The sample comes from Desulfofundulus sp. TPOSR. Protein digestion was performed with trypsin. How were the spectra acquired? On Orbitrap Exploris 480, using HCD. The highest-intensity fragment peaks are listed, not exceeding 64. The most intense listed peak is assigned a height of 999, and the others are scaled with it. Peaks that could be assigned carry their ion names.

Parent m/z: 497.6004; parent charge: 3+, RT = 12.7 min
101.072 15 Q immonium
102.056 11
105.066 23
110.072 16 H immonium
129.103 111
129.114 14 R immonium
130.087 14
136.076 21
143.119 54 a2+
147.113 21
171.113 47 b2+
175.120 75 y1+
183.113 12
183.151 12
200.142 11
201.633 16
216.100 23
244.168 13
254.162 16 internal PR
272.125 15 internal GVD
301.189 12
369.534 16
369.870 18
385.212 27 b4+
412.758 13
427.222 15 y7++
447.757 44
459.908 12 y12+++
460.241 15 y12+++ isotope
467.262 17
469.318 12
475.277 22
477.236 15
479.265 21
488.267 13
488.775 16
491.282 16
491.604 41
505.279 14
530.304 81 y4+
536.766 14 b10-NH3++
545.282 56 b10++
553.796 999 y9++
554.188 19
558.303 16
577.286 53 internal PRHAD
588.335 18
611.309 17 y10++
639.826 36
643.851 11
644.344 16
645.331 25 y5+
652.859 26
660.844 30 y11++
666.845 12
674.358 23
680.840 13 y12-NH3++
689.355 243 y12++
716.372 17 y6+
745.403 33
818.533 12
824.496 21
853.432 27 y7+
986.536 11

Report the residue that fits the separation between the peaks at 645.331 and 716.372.
gap=71.041; residue=alanine (A); residue mass=71.037

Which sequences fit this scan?
LGVDPRHADQQVR
P(correct): 0.99